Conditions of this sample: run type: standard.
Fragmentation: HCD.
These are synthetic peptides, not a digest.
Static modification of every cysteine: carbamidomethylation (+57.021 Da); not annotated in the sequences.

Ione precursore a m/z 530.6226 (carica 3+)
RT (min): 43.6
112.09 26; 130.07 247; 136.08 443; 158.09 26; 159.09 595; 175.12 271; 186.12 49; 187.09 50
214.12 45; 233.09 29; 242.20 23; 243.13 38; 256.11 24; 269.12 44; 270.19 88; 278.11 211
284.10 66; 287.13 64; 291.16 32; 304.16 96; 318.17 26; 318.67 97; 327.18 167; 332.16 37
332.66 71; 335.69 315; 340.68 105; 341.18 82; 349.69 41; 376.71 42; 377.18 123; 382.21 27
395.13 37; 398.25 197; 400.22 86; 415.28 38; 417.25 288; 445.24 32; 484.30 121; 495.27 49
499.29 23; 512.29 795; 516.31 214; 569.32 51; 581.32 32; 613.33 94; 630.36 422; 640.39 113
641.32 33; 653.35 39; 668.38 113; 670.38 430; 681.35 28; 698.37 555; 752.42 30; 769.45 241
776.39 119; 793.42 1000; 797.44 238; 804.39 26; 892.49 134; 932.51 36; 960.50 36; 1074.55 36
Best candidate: RLQNWVYNVLER
Confidence: 99%
Runners-up: none
Elemental formula: C72H112N22O19; Calculated mass: 1588.8474 Da; Matched intensity: 80%; Precursor neutral mass: 1588.846 Da; Order not fixed by the main ion series: R1-L2
Explained peaks:
- y6, 793.42
- b4, 512.29
- Imm-W, 159.09
- b5, 698.37
- Imm-Y, 136.08
- a5, 670.38
- y5, 630.36
- y3, 417.25
- y1, 175.12
- a6, 769.45
- b6, 797.44
- y4, 516.31
- internal YN, 278.11
- b3, 398.25
- y7, 892.49
- internal VYN, 377.18
- a4, 484.30
- y6-NH3, 776.39
- b5-H2O++, 340.68
- y2, 304.16
- y5-NH3, 613.33
- b2, 270.19
- y3-NH3, 400.22
- b5-NH3++, 341.18
- y2-NH3, 287.13
- internal NV-CO, 186.12
- b4-NH3, 495.27
- internal NV, 214.12
- b5++, 349.69
- internal LE, 243.13
- b7, 960.50
- b8, 1074.55
- a7, 932.51
- b5-NH3, 681.35
- Imm-R-NH3, 112.09
- y1-NH3, 158.09
- a2, 242.20
- y4-NH3, 499.29